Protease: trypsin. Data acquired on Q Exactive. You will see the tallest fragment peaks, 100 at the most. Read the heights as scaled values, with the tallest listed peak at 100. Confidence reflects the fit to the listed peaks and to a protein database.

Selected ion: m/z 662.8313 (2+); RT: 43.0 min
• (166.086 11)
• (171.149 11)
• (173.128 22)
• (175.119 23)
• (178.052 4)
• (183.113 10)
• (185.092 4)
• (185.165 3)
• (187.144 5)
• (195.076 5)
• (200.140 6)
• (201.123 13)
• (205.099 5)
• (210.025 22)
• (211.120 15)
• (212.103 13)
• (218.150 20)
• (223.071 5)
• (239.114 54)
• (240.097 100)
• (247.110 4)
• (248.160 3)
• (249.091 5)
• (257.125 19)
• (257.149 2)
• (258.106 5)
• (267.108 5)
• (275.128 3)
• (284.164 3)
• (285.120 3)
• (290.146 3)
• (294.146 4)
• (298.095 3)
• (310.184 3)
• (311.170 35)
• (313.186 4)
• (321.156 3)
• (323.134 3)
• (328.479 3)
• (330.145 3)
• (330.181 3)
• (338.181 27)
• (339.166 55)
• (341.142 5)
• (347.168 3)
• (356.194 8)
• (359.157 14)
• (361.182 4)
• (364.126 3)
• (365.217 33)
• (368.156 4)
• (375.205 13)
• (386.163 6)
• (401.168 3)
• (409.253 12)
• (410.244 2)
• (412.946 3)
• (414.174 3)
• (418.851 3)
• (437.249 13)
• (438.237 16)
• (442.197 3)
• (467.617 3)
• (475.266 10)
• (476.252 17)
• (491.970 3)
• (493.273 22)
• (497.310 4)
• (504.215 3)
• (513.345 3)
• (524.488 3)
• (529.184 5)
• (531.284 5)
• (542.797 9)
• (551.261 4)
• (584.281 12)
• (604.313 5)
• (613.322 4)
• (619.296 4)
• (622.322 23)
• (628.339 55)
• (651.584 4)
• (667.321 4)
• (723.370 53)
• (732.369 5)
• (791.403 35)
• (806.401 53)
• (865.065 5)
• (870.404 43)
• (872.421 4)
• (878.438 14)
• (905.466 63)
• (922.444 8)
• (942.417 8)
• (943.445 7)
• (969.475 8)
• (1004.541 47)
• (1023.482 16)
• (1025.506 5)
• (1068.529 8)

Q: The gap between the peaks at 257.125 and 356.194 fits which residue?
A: They sit 99.069 apart, and that matches valine (V) (residue mass 99.068).

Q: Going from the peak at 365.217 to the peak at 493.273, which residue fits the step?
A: It works out to 128.056, which fits glutamine (Q) (residue mass 128.059).

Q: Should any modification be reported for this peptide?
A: Yes, it carries oxidation on M5.

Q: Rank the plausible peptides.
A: QQVVM[Oxidation]TEQFAK
Estimated probability: 0.99
Competing matches: nothing close

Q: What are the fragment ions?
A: y2 +AK 218.150 | y3 +F 365.217 | y4 +Q 493.273 | y5 +E 622.322 | y6 +T 723.370 | y7 +M[Oxidation] 870.404 | y8 +V 969.475 | y9 +V 1068.529 | b2 +QQ 257.125 | b3 +V 356.194 | y2-H2O 200.140 | y2-NH3 201.123 | y4-H2O 475.266 | y4-NH3 476.252 | y5-H2O 604.313 | y7-CH4SO 806.401 | y9-CH4SO 1004.541 | b2-H2O 239.114 | b2-NH3 240.097 | b3-H2O 338.181 | b3-NH3 339.166 | b4-H2O 437.249 | b4-NH3 438.237 | b5-H2O 584.281 | int(VM[Oxidation]) 247.110 | int(M[Oxidation]T) 249.091 | int(EQ) 258.106 | int(TEQ) 359.157